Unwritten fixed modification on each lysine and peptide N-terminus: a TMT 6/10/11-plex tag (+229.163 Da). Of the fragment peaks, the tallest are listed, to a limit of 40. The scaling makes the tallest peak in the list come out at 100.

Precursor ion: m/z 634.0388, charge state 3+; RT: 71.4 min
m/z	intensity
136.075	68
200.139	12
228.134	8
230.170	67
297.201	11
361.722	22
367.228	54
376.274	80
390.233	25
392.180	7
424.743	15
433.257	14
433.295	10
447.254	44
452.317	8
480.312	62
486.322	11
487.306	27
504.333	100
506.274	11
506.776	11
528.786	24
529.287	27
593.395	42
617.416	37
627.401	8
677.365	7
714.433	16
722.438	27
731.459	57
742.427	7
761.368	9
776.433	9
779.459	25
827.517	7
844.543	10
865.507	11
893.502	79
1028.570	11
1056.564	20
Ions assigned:
136.075: imm. Y
200.139: int(LN-CO)
228.134: int(LN)
230.170: whole tag
297.201: b(3)(2+)
361.722: b(4)(2+)
367.228: b(1)
376.274: y(1)
390.233: b(5)(2+)
447.254: b(6)(2+)
452.317: a(2)
480.312: b(2)
486.322: y(2)-H2O
487.306: y(2)-NH3
504.333: y(2)
528.786: b(7)(2+)
529.287: b(7)(2+) 13C
593.395: b(3)
617.416: y(3)
714.433: y(4)-NH3
722.438: b(4)
731.459: y(4)
779.459: b(5)
827.517: y(5)-NH3
844.543: y(5)
865.507: a(6)
893.502: b(6)
1028.570: a(7)
1056.564: b(7)
Top candidate: HILEGNYLNIQK (confidence 99%)
Modifications: only the fixed ones | Intensity explained: 90% | Cleavages seen: 11 of 11 | Neutral mass: 1899.095 Da

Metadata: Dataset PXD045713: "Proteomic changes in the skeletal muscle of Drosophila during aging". The sample was taken from Drosophila melanogaster. Sample conditions: run type: fraction series; strain: w1118; material: thorax (skeletal muscle), male; mixed conditions: age 1 week and 8 weeks; fraction: 4. Protein cleavage by trypsin. Fragmentation: HCD; instrument: Orbitrap Fusion.